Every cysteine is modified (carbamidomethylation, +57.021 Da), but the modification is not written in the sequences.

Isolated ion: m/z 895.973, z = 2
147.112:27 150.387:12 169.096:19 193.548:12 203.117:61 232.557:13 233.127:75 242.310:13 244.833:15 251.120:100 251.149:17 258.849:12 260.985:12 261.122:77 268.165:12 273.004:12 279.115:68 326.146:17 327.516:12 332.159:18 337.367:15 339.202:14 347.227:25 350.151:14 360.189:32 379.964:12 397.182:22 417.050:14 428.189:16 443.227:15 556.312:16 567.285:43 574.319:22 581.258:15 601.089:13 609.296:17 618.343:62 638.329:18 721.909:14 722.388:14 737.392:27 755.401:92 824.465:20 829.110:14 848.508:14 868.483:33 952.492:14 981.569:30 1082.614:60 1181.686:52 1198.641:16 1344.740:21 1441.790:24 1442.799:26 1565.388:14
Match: FMAPYVTLIHGVDSLK (0.99)
Modified residues: none | Formula: C84H131N19O22S | Cleavages seen: 11 of 15 | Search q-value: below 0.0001 | Species: Flavobacterium johnsoniae
Fragment ions: 251.120: a2, 755.401: y7, 261.122: int(PY), 233.127: int(PY-CO), 279.115: b2, 618.343: y6, 1082.614: y10, 1181.686: y11, 868.483: y8, 360.189: int(PYV), 981.569: y9, 147.112: y1, 737.392: y7-H2O, 1442.799: y13 isotope, 347.227: y3, 1441.790: y13, 574.319: int(PYVTL), 1344.740: y12, 169.096: int(AP), 332.159: int(APY), 251.149: int(IH), 350.151: b3

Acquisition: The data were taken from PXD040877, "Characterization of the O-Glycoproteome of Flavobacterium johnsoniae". Taxon: Flavobacterium johnsoniae UW101. The sample: strain: UW101; material: soluble fraction; extract: SDS-PAGE gel bands, trypsin digest. Digestion: trypsin. Recorded on Orbitrap Fusion Lumos.